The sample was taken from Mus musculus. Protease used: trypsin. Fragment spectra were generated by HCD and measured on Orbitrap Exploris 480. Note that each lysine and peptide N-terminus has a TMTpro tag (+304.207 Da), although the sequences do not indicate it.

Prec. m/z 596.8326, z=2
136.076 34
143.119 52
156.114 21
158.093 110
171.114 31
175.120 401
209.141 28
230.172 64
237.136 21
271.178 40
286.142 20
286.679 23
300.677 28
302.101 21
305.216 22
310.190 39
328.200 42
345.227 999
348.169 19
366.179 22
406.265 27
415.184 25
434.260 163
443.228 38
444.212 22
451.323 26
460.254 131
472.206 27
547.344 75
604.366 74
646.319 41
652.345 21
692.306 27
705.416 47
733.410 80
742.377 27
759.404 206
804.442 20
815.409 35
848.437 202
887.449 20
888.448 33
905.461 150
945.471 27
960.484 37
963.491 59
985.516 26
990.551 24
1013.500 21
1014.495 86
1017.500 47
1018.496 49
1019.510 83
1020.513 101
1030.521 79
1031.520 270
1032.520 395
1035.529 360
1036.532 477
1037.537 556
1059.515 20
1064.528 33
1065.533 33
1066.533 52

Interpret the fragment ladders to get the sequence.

The neutral mass is 1191.651 Da for the 2+ precursor at m/z 596.8326.

y series, C-terminal end first, starting from the mass of water plus a proton (19.018):
y1 175.120: +156.102 = R
y3 345.227: +170.107 = possibly A + V, or G + L/I
y4 460.254: +115.027 = D
y? 646.319: +186.065 = possibly W, or A + D, or E + G
y? 759.404: +113.085 = L/I
MH+ exceeds the last y ion by 433.25, corresponding to E with the terminal +304.21

b ladder, read from the N-terminal end, beginning with a proton (1.007):
b1 434.260: +433.253 = E with the terminal +304.21
b2 547.344: +113.084 = L/I
b3 604.366: +57.022 = G
b4 733.410: +129.044 = E
b5 848.437: +115.027 = D
b6 905.461: +57.024 = G
Gap between the last b ion and the whole peptide (MH+, less water): 269.19 = possibly L/I + R

Joining the ladders at b 905.461 and y 175.120: 113.08 = L/I

The matching peptide is ELGEDGLR; 1191.642 Da is its calculated mass. Telling L from I takes more than these masses.

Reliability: 99%
Annotation: 175.12: y1; 345.23: y3; 460.25: y4; 646.32: y6; 759.40: y7; 434.26: b1; 547.34: b2; 604.37: b3; 733.41: b4; 848.44: b5; 905.46: b6; 158.09: y1-NH3; 271.18: y2-NH3; 328.20: y3-NH3; 443.23: y4-NH3; 742.38: y7-NH3; 887.45: b6-H2O; 406.27: a1; 705.42: a4; 143.12: int LG-CO; 171.11: int LG; 286.14: int DGL; 302.10: int GED; 415.18: int LGED; 305.22: tag ion